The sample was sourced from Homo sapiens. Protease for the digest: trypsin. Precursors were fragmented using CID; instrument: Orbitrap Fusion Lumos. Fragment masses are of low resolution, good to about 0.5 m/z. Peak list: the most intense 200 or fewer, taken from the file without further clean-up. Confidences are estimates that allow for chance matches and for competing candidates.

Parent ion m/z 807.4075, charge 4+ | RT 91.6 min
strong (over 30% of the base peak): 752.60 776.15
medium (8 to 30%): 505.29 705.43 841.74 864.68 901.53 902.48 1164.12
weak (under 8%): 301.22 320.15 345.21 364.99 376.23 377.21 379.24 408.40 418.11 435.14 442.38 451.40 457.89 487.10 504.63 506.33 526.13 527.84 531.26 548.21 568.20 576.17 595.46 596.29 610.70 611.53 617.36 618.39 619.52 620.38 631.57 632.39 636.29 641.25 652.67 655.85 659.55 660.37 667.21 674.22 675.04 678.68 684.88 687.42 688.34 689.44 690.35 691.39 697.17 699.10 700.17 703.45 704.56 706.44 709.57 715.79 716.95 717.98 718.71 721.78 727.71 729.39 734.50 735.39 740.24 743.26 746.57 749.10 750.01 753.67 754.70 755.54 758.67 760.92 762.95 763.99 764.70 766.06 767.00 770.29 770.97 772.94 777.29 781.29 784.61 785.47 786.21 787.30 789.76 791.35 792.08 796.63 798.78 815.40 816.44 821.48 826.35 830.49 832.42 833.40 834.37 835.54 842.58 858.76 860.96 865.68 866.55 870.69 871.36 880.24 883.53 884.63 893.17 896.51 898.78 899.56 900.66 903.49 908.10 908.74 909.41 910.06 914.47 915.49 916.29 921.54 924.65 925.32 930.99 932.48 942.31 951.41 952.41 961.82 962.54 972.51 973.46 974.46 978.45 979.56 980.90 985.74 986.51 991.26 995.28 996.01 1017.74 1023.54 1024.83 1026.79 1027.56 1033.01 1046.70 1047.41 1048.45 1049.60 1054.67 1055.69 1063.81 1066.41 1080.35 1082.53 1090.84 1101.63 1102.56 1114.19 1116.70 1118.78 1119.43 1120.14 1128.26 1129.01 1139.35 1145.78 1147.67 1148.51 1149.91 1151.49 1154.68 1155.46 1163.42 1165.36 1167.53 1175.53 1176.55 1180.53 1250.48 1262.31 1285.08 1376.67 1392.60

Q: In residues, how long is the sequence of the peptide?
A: Residues: 24.

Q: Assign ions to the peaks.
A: y1 376.23, y2 505.29, y3 618.39, y4 705.43, y6 901.53, y6^2+ 451.40, y7 972.51, y16^2+ 1026.79, b7 1047.41, b8 1175.53, b17^2+ 1128.26, b17^3+ 752.60, b18^2+ 1163.42, b18^3+ 776.15, b20^3+ 841.74, b21-H2O^3+ or b21-NH3^3+ 864.68, y1 iso1 377.21, y2 iso1 506.33, y3 iso1 619.52, y4 iso1 706.44, y7 iso1 973.46, b7 iso1 1048.45, b8 iso1 1176.55

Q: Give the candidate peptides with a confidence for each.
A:
1. (tmt)-DWQSSVDQPHSYVTEHEAPVSLEK(tmt), probability 99%